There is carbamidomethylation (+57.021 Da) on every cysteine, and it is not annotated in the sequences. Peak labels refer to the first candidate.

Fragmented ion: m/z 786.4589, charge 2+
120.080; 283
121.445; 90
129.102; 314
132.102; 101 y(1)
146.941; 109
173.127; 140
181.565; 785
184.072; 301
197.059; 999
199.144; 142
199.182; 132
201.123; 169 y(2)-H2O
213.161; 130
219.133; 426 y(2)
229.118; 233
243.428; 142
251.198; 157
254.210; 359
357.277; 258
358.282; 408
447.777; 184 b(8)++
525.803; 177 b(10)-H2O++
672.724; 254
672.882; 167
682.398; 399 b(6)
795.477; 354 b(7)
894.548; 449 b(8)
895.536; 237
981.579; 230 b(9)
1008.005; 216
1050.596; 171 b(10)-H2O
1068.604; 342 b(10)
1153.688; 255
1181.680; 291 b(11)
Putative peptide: NRLIGQIVSSITASL, probability 0.99
Molecular formula: C68H122N20O22; Calculated monoisotopic mass: 1570.9043 Da; Precursor mass error: -0.6 ppm; Bond coverage: 8 of 14; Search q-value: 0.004; Observed mass: 1570.903 Da

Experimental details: Origin (species): Homo sapiens. enzyme=chymotrypsin. Recorded with HCD fragmentation (instrument: Orbitrap Eclipse).